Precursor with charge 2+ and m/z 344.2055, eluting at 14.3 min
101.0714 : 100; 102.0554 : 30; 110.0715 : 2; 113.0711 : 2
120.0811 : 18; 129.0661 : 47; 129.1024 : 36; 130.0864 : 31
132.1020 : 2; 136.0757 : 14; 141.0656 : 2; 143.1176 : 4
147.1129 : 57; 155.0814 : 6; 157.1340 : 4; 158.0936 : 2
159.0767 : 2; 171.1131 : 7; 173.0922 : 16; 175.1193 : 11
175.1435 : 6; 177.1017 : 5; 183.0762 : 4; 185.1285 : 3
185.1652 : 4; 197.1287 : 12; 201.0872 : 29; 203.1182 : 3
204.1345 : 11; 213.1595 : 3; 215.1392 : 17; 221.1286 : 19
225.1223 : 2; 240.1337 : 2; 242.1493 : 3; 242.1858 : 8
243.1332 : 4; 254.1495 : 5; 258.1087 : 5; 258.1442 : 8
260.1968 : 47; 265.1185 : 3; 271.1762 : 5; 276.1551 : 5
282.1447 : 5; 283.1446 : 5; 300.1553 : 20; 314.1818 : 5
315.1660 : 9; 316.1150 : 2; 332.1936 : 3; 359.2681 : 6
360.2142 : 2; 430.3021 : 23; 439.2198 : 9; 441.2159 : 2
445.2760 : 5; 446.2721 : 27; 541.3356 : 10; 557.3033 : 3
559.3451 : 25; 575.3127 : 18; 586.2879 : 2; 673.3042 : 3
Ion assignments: 101.0714 -> a2, 102.0554 -> Imm-E, 129.0661 -> b2, 129.1024 -> y1-H2O, 130.0864 -> y1-NH3, 143.1176 -> int AV-CO, 147.1129 -> y1, 171.1131 -> int AV, 173.0922 -> int AE-CO, 183.0762 -> int AE-H2O, 185.1652 -> int VL-CO, 201.0872 -> int AE, 213.1595 -> int VL, 242.1858 -> y2-H2O, 258.1087 -> b3, 260.1968 -> y2, 282.1447 -> int EAV-H2O, 300.1553 -> int EAV, 359.2681 -> y3, 430.3021 -> y4, 541.3356 -> y5-H2O, 559.3451 -> y5
Sequences that fit:
1. GAEAVLK, 0.98
Mods: none | Monoisotopic mass: 686.3963 Da | Measured neutral mass: 686.396 Da | Residues whose order the peaks leave open: G1-A2

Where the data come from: For digestion, trypsin was used. Tandem mass spectra were obtained on Q Exactive HF by means of HCD fragmentation.